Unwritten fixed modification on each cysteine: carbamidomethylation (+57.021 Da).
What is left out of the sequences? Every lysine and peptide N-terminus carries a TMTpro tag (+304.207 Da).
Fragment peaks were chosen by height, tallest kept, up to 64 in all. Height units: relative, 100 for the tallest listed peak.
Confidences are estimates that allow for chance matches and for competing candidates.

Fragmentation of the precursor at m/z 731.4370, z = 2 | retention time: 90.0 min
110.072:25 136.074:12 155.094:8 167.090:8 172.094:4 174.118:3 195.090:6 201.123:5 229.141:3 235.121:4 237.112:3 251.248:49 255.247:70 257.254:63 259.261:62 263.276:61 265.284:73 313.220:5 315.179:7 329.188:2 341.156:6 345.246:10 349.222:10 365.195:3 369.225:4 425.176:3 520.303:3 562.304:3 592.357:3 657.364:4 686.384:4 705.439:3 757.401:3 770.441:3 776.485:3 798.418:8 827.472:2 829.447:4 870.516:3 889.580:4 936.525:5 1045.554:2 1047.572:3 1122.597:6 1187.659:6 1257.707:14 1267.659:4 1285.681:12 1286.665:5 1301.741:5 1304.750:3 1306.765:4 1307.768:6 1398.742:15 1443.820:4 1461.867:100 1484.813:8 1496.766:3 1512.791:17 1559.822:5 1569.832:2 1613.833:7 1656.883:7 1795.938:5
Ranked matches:
#1 STVLALQAAGAR (confidence 0.90)
Modifications: only the fixed ones
Precursor error: -2.8 ppm
Matched intensity: 15%
Bonds covered: 4 of 11
What each peak is: 686.384 -> y7+, 870.516 -> y9+, 592.357 -> b3+, 705.439 -> b4+, 776.485 -> b5+, 889.580 -> b6+, 1461.867 -> precursor+

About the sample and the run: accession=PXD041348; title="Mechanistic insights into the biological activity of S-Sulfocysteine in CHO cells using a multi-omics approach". The sample derives from Cricetulus griseus. Conditions of this sample: run type: fraction series; strain: CHO-K1 GS; material: cells; extract: tryptic peptides, high pH reversed-phase fraction; fraction: fraction 4. The peptides result from digestion with trypsin. Measurements were performed with timsTOF Pro as the instrument.